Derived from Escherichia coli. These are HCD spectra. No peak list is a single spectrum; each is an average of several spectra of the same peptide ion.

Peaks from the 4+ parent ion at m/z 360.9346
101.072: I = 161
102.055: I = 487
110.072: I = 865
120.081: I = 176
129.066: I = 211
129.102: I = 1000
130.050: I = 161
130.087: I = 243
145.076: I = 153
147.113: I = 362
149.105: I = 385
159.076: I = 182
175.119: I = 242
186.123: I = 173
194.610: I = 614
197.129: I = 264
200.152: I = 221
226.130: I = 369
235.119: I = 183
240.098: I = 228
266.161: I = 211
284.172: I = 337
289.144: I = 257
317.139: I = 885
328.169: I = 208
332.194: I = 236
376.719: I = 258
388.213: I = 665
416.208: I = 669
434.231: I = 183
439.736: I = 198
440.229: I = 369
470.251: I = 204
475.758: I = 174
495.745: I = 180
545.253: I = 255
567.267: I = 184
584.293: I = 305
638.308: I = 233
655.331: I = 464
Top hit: RC[Carbamidomethyl]VEQLANWHK (prob. 0.99)
Formula: C62H97N21O17S; Theoretical neutral mass: 1439.7092 Da; Share of listed intensity explained: 64%; Bonds covered: 8 of 10; Organism: Escherichia coli
Fragment annotation:
101.07  Imm-Q
102.06  Imm-E
110.07  Imm-H
129.10  y1-H2O
130.09  y1-NH3
147.11  y1
266.16  y2-H2O
284.17  y2
289.14  a2
317.14  b2
328.17  y5^2
388.21  a3
416.21  b3
440.23  y7-NH3^2
470.25  y3
545.25  b4
567.27  y4-NH3
584.29  y4
638.31  y5-NH3
655.33  y5